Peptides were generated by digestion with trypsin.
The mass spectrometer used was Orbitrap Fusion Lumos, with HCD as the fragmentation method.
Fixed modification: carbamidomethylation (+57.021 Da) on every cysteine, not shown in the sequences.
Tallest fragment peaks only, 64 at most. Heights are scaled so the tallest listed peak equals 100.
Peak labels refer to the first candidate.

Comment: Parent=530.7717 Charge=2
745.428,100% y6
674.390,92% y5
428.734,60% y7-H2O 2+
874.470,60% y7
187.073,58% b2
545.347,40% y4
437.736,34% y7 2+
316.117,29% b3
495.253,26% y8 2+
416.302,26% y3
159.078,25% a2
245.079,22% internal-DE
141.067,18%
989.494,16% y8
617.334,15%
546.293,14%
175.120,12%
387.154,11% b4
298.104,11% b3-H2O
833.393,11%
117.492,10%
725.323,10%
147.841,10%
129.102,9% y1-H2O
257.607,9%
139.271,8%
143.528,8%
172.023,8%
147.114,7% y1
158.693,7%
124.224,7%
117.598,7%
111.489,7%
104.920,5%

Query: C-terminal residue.
Residue: lysine (K).

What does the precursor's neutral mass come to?
Neutral mass = 2 × (m/z − 1.00728) = 1059.529 Da.

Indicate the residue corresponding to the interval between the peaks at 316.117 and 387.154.
The gap equals 71.037 and corresponds to alanine (A), which has a residue mass of 71.037.

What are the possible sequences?
ADEAEELRK
Match confidence: high, 99%

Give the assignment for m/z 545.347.
m/z: 545.347 | Ion: y4 | Description: the last 4 residues (ELRK), charge 1+

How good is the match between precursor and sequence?
Against the calculated m/z of 530.7671, the error is +8.7 ppm.

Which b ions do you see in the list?
b2, b3 and b4.

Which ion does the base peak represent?
m/z 745.428 is y6: the last 6 residues (AEELRK), charge 1+.